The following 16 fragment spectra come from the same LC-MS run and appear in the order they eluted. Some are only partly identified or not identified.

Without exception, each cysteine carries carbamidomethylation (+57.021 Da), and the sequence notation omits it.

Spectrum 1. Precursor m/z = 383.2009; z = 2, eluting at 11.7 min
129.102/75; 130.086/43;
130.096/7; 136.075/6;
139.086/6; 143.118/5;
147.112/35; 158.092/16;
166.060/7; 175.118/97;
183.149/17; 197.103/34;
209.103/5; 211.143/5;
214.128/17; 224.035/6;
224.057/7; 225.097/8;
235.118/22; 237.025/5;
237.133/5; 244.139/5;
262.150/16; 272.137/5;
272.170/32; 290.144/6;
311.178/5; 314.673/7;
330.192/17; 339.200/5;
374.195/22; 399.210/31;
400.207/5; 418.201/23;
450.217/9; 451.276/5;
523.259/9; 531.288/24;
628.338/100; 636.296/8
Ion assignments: 175.118 = y1 +R | 262.150 = y2 +S | 531.288 = y5 +ATP | 628.338 = y6 +P | 314.673 = y6 2+ | 235.118 = b2 +HP | 158.092 = y1-NH3 | 244.139 = y2-H2O | 374.195 = precursor-H2O 2+
Matches:
- HPATPSR, low

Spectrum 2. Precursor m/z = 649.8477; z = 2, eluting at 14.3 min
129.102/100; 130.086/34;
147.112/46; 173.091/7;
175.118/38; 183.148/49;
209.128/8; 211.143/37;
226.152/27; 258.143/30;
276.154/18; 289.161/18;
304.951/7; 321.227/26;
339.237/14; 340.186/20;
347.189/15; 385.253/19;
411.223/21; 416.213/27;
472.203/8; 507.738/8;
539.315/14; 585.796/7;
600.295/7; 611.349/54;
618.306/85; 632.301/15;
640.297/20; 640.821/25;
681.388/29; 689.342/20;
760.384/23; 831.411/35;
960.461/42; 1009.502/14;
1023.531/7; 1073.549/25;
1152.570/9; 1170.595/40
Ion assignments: 147.112 = y1 +K | 276.154 = y2 +E | 1073.549 = y9 | 1170.595 = y10 +P | 585.796 = y10 2+ | 226.152 = b2 +KP | 1023.531 = b9 | 1152.570 = b10 +E | 129.102 = y1-H2O | 130.086 = y1-NH3 | 258.143 = y2-H2O | 209.128 = b2-NH3
Matches:
- KPEKEKPEGEK, medium

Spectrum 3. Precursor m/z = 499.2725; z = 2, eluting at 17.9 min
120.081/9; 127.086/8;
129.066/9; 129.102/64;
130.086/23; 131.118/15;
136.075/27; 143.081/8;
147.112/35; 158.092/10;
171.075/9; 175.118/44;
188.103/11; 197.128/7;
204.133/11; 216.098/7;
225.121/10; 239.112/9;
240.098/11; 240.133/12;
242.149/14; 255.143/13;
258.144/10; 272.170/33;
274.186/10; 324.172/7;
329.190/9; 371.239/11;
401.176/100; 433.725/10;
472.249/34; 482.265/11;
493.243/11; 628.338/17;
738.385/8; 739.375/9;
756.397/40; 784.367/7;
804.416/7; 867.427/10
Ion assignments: no assignments
Matches: no confident match

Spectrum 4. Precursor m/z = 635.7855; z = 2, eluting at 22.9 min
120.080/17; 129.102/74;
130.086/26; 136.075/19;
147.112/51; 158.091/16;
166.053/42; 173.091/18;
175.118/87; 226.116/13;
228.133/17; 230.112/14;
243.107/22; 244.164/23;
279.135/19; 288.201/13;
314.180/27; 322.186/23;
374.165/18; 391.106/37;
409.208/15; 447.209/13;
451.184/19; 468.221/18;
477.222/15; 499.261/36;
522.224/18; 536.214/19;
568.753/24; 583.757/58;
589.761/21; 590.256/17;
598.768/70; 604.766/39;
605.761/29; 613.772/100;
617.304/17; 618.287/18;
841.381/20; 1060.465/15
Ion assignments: 147.112 = y1 +K | 841.381 = y7 | 129.102 = y1-H2O | 130.086 = y1-NH3 | 173.091 = a2 | 120.080 = immonium F
Matches:
- EATQNSSQFMK, low

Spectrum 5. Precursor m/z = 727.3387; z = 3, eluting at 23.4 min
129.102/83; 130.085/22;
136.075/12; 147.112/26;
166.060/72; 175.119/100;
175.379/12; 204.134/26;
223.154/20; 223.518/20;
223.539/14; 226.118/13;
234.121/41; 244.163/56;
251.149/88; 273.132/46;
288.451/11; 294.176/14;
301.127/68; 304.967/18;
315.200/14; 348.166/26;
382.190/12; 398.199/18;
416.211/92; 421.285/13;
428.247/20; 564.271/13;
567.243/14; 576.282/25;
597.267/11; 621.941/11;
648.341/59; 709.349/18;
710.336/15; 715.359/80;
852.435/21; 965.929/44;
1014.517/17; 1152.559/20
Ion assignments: no assignments
Matches: no peptide assigned

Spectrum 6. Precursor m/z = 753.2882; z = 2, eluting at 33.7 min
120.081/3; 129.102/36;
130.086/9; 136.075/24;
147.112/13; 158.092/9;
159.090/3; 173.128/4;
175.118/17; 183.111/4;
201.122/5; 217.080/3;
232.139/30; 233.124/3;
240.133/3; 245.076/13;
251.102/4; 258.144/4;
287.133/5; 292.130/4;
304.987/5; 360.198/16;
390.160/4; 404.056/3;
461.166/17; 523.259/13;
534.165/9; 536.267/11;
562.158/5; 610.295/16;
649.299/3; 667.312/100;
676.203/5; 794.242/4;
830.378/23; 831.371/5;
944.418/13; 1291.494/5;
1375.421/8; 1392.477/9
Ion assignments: no assignments
Matches: unknown

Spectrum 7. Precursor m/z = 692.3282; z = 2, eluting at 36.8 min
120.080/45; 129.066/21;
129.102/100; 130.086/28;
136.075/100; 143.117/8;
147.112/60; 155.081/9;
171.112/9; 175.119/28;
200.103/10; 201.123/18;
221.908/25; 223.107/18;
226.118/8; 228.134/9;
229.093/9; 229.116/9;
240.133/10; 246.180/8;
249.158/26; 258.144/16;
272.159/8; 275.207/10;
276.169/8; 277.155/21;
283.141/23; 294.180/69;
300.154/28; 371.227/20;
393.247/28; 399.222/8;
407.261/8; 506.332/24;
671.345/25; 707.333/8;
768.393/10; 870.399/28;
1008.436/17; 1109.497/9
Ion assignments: 147.112 = y1 +K | 707.333 = y6 | 870.399 = y7 +Y | 129.066 = b2 +AG | 200.103 = b3 +A | 129.102 = y1-H2O | 130.086 = y1-NH3 | 136.075 = immonium Y
Matches:
- AGAQSVYACELSK, medium

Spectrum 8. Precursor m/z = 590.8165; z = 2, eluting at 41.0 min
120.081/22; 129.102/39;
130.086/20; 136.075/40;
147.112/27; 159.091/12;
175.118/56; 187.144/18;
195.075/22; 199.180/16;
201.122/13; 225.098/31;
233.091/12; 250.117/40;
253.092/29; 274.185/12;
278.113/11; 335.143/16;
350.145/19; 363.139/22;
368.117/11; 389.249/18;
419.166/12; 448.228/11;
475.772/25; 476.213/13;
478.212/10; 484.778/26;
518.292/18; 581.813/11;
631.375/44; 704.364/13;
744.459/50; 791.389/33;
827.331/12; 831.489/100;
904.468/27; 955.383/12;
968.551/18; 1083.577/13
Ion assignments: no assignments
Matches: no peptide assigned

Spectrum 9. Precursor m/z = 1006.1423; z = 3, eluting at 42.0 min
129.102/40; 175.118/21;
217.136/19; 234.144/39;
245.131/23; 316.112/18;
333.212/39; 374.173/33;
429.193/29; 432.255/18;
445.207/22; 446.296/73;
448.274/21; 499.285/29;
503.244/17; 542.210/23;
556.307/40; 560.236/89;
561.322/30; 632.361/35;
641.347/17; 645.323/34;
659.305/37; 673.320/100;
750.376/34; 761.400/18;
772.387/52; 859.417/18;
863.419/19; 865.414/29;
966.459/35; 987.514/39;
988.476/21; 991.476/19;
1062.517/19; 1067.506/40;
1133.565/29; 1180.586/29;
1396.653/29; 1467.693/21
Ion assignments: no assignments
Matches: unknown

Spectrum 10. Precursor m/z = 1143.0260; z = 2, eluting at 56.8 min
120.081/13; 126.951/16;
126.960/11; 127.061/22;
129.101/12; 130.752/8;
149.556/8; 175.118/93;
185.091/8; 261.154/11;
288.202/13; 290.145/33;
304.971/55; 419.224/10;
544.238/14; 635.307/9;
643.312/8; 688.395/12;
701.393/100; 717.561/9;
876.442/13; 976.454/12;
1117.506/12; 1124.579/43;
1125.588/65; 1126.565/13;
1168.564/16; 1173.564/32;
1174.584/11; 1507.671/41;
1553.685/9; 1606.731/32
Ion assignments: 261.154 = y3 +GGK | 419.224 = y5 +AS | 635.307 = y7 +TD | 876.442 = y9 +LQ | 1173.564 = y12 +PAE | 1507.671 = y15 +SCS | 1606.731 = y16 +V | 129.101 = y1-H2O | 120.081 = immonium F
Matches:
- EFTTTVVSCSPAELQTDASGGK, fairly high
Monoisotopic mass: 2284.0529 Da
Source protein: Alanyl-tRNA editing protein Aarsd1 (Aarsd1, Q3THG9)

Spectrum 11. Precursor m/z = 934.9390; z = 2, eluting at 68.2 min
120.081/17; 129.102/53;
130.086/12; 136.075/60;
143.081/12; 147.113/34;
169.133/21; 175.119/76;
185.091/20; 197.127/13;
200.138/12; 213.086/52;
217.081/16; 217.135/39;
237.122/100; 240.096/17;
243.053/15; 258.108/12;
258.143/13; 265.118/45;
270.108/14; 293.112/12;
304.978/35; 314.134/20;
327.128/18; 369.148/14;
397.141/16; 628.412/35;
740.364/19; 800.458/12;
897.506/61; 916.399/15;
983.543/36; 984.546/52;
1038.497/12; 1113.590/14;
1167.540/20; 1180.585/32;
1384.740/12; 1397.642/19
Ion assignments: no assignments
Matches: no reliable match

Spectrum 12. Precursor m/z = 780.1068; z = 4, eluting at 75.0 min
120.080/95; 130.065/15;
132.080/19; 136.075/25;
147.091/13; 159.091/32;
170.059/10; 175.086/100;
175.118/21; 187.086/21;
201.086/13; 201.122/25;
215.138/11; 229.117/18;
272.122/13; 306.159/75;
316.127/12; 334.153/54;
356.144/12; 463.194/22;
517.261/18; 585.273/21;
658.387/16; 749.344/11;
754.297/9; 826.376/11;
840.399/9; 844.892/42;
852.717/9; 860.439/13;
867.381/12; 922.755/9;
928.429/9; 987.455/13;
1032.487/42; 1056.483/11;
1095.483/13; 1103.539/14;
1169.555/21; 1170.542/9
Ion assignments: no assignments
Matches: unknown

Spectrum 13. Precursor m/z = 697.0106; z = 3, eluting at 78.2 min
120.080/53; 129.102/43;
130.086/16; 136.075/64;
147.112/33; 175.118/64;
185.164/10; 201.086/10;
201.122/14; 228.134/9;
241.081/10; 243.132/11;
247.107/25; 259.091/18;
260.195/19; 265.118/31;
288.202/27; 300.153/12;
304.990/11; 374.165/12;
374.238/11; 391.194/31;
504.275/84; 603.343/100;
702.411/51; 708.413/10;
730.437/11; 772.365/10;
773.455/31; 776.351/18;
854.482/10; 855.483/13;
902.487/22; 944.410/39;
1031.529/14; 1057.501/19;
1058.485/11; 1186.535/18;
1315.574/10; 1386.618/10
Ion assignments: no assignments
Matches: none found

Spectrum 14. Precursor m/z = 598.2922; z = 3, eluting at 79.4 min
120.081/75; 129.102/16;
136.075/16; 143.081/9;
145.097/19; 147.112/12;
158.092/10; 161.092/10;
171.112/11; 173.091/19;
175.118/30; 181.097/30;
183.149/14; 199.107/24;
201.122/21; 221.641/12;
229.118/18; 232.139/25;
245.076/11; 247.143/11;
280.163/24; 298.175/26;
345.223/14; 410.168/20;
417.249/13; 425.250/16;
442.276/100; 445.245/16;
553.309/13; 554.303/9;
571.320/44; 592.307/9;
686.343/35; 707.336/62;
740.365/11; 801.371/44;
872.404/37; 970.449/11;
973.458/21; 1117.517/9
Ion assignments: no assignments
Matches: no reliable match

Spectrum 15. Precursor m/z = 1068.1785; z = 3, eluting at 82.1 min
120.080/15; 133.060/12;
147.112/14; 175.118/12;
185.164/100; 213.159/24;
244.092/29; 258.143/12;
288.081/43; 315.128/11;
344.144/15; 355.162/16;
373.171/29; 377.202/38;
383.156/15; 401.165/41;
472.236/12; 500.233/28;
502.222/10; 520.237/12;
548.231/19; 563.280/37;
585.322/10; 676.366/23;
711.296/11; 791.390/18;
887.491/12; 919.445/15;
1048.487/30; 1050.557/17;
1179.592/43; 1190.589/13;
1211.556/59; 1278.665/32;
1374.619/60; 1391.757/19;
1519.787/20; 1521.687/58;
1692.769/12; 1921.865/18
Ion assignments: no assignments
Matches: not identified

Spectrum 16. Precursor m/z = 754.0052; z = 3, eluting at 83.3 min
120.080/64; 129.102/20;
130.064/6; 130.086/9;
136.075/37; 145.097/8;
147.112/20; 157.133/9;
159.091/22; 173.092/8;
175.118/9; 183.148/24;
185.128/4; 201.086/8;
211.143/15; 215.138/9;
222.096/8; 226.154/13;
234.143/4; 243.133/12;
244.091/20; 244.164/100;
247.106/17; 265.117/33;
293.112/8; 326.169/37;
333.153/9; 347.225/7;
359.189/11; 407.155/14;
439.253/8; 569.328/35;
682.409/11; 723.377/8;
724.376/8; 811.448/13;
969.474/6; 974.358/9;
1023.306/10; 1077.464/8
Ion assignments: no assignments
Matches: unknown

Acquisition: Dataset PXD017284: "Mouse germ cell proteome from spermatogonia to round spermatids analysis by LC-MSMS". Organism of origin: Mus musculus. The sample: material: male germ cells; fraction: fraction 1. Peptides were produced with trypsin as the protease. Note that the data were acquired on Q Exactive HF with HCD fragmentation.